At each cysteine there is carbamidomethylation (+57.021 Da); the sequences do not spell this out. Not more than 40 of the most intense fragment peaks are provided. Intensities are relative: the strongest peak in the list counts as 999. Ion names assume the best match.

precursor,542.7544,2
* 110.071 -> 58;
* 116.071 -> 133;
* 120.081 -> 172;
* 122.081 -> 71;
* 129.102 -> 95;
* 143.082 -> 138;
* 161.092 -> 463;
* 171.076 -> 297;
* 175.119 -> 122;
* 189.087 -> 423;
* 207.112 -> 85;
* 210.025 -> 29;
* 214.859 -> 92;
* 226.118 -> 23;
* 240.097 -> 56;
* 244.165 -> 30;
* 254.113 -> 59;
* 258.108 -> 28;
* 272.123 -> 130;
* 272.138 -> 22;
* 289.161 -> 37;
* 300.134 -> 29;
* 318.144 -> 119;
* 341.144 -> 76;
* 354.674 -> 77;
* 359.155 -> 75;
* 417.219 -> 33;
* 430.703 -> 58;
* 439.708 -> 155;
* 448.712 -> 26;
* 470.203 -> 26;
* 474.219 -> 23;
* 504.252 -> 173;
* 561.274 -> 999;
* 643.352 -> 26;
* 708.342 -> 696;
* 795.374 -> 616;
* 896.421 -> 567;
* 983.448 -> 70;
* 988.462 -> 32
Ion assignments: 175.119 [y1 +R] | 289.161 [y2 +N] | 417.219 [y3 +Q] | 504.252 [y4 +S] | 561.274 [y5 +G] | 708.342 [y6 +F] | 354.674 [y6++] | 795.374 [y7 +S] | 896.421 [y8 +T] | 448.712 [y8++] | 983.448 [y9 +S] | 189.087 [b2 +TS] | 272.138 [y2-NH3] | 439.708 [y8-H2O++] | 171.076 [b2-H2O] | 272.123 [b3-H2O] | 359.155 [b4-H2O] | 161.092 [a2] | 120.081 [immonium F]
Call: TSTSFGSQNR, 0.99
Modifications: none
Calculated mass: 1083.4945 Da
Mass error: -0.2 ppm
Intensity explained: 80%
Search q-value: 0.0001
Precursor neutral mass: 1083.494 Da
Order not fixed by the main ion series: none

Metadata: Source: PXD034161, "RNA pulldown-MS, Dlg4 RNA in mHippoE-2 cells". Sampled organism(s): Mus musculus. Sample conditions: strain: mHippoE-2; material: hippocampal cell line lysate; extract: RNA pulldown, streptavidin-agarose, biotin elution. Digestion enzyme: trypsin. The spectra were recorded on Q Exactive HF.